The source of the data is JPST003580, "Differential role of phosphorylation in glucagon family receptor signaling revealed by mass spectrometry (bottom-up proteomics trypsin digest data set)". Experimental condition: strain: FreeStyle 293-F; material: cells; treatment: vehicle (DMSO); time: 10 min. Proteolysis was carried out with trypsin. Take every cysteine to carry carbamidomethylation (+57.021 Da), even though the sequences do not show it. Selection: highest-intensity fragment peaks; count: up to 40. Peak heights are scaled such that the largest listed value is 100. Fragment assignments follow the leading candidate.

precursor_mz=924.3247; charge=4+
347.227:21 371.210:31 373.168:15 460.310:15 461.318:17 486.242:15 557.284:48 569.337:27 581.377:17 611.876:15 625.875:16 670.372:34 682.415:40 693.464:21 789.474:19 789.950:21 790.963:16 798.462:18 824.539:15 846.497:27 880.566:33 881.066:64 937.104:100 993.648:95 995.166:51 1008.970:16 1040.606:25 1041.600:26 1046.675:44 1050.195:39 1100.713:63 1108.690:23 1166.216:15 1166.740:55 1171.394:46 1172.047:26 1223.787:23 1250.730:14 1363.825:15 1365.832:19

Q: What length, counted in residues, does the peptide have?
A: Number of residues: 31.

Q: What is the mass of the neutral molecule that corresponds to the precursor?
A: A neutral mass of 3693.270 Da follows from (m/z − 1.00728) × 4.

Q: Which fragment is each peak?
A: 347.227 (y(3)+), 460.310 (y(4)+), 693.464 (y(12)++), 880.566 (y(15)++), 937.104 (y(16)++), 993.648 (y(17)++), 1050.195 (y(18)++), 1100.713 (y(19)++), 1166.216 (y(20)++), 1008.970 (y(26)+++), 1046.675 (y(27)+++), 1108.690 (y(28)+++), 371.210 (b(3)+), 557.284 (b(4)+), 670.372 (b(5)+), 1040.606 (b(8)+), 569.337 (b(9)++), 1250.730 (b(10)+), 625.875 (b(10)++), 1363.825 (b(11)+), 682.415 (b(11)++), 798.462 (b(13)++), 789.950 (b(13)-NH3++), 846.497 (b(14)-NH3++), 373.168 (internal-WW), 881.066 (y(15)++ isotope)

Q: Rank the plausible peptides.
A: AIWWIIRTPILMTILINFLIFIRILGILLSK
Confidence: 0.99
Close rivals: none

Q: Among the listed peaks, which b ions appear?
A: b3, b4, b5, b8, b9, b10, b11 and b13.

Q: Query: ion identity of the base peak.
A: The peak at m/z 937.104 is the ion y(16)++, which here means the last 16 residues (INFLIFIRILGILLSK), charge 2+.

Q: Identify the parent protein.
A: Gastric inhibitory polypeptide receptor (GIPR, P48546), residues 294 to 324.

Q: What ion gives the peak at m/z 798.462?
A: The ion observed at m/z 798.462 is b(13)++. It represents the first 13 residues (AIWWIIRTPILMT), charge 2+.